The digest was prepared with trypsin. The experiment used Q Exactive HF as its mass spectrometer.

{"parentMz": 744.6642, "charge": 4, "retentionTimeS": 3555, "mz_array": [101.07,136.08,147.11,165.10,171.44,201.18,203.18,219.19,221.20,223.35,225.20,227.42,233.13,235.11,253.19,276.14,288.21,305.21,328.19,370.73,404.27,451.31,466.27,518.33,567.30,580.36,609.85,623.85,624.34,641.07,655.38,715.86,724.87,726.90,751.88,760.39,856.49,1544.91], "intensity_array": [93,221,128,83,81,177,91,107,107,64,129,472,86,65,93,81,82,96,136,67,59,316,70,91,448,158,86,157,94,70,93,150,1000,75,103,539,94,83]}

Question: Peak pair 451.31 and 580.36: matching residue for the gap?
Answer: That is a gap of 129.05, so it matches glutamate (E) (residue mass 129.04).

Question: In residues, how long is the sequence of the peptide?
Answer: A total of 20 residues.

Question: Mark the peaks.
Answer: 451.31 y1 +K[+304.2054], 580.36 y2 +E, 856.49 y4 +LY, 404.27 b1 +[+304.2054]-V, 518.33 b2 +N, 655.38 b3 +H, 328.19 b3^2, 466.27 b5^2 +LY, 567.30 b7^2 +SD, 623.85 b8^2 +L, 724.87 b10^2 +SD, 760.39 b11^2 +A, 715.86 b10-H2O^2, 751.88 b11-NH3^2, 101.07 immonium Q, 136.08 immonium Y

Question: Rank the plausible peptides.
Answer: [+304.2054]-VNHLYSDLSDALVIFQLYEK[+304.2054] (99%)

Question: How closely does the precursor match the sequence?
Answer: m/z calculated: 744.6639. Resulting error: +0.4 ppm.